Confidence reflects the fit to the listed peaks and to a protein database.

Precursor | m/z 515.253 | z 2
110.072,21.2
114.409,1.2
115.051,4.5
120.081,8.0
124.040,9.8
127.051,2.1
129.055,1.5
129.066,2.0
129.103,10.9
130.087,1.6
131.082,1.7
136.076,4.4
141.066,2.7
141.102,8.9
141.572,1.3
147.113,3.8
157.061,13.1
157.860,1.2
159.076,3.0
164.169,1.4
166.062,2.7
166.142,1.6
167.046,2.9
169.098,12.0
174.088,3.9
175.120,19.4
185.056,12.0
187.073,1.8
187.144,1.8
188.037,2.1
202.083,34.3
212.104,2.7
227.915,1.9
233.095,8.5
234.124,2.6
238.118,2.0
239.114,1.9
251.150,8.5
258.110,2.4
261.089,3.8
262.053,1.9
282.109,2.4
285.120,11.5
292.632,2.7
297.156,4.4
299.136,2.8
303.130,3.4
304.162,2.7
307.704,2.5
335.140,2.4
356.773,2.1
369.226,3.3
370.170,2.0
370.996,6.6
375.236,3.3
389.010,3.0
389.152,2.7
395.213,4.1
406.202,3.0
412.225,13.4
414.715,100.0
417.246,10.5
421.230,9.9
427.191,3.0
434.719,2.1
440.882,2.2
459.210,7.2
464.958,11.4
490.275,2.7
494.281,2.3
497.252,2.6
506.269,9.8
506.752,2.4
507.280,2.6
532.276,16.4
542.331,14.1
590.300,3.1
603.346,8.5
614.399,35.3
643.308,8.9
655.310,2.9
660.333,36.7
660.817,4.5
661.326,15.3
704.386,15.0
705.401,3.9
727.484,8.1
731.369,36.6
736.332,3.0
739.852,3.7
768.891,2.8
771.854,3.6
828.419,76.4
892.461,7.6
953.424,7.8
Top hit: SNPAQDLER
Posterior probability: 0.99
Modifications: none | Molecular formula: C41H68N14O17 | Calculated monoisotopic mass: 1028.4887 Da | Cleavages seen: 7 of 8 | Organism: Homo sapiens | Measured neutral mass: 1028.491 Da | Residues the ladder does not order: S1-N2
Ions assigned: internal PA-CO = 141.10, internal PA = 169.10, a2 = 174.09, y1 = 175.12, b2-NH3 = 185.06, b2 = 202.08, internal NP = 212.10, b3-NH3 = 282.11, internal PAQ = 297.16, b3 = 299.14, y2 = 304.16, b4 = 370.17, y7-NH3 2+ = 406.20, y7 2+ = 414.72, y3 = 417.25, y4 = 532.28, y5-NH3 = 643.31, y5 = 660.33, y6 = 731.37, y7 = 828.42

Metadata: This sample is of Homo sapiens origin. Acquired with HCD fragmentation.